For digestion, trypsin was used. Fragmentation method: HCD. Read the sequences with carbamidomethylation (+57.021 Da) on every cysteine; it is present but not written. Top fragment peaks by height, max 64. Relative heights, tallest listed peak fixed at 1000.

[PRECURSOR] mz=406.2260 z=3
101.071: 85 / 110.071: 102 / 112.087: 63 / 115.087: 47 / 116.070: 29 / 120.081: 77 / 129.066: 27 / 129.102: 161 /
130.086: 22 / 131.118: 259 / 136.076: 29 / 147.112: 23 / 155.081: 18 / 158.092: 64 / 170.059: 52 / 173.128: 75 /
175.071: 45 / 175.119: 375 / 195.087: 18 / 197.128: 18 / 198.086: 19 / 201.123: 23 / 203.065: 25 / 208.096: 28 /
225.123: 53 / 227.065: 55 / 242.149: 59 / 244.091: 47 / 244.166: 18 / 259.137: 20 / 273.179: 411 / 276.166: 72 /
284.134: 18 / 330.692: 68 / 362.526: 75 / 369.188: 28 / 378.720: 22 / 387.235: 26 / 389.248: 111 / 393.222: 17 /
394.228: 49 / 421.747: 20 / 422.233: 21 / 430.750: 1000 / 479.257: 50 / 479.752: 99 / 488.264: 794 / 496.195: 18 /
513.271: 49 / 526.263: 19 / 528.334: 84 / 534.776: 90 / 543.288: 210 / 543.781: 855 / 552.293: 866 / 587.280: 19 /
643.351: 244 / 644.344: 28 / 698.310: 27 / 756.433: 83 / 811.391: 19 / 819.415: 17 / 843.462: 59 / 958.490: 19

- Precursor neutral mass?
  Take the m/z, subtract 1.00728, multiply what remains by 3, and you get 1215.656 Da.

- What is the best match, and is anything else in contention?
  - IQDSLDRLTR | 99%

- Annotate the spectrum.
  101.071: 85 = imm(Q) / 110.071: 102 = n/a / 112.087: 63 = imm(R-NH3) / 115.087: 47 = n/a / 116.070: 29 = n/a / 120.081: 77 = n/a / 129.066: 27 = n/a / 129.102: 161 = n/a /
130.086: 22 = n/a / 131.118: 259 = n/a / 136.076: 29 = n/a / 147.112: 23 = n/a / 155.081: 18 = n/a / 158.092: 64 = y1-NH3 / 170.059: 52 = n/a / 173.128: 75 = internal-SL-CO /
175.071: 45 = internal-DS-CO / 175.119: 375 = y1 / 195.087: 18 = n/a / 197.128: 18 = n/a / 198.086: 19 = n/a / 201.123: 23 = internal-SL / 203.065: 25 = internal-DS / 208.096: 28 = n/a /
225.123: 53 = b2-NH3 / 227.065: 55 = n/a / 242.149: 59 = b2 / 244.091: 47 = internal-QD / 244.166: 18 = n/a / 259.137: 20 = y2-NH3 / 273.179: 411 = y4++ / 276.166: 72 = y2 /
284.134: 18 = n/a / 330.692: 68 = y5++ / 362.526: 75 = n/a / 369.188: 28 = n/a / 378.720: 22 = y6-NH3++ / 387.235: 26 = y6++ / 389.248: 111 = y3 / 393.222: 17 = n/a /
394.228: 49 = n/a / 421.747: 20 = y7-H2O++ / 422.233: 21 = y7-NH3++ / 430.750: 1000 = y7++ / 479.257: 50 = y8-H2O++ / 479.752: 99 = y8-NH3++ / 488.264: 794 = y8++ / 496.195: 18 = n/a /
513.271: 49 = n/a / 526.263: 19 = n/a / 528.334: 84 = n/a / 534.776: 90 = n/a / 543.288: 210 = y9-H2O++ / 543.781: 855 = y9-NH3++ / 552.293: 866 = y9++ / 587.280: 19 = n/a /
643.351: 244 = y5-NH3 / 644.344: 28 = n/a / 698.310: 27 = n/a / 756.433: 83 = y6-NH3 / 811.391: 19 = b7-NH3 / 819.415: 17 = n/a / 843.462: 59 = y7-NH3 / 958.490: 19 = y8-NH3

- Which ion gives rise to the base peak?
  m/z 430.750, ion y7++, the last 7 residues (SLDRLTR), charge 2+.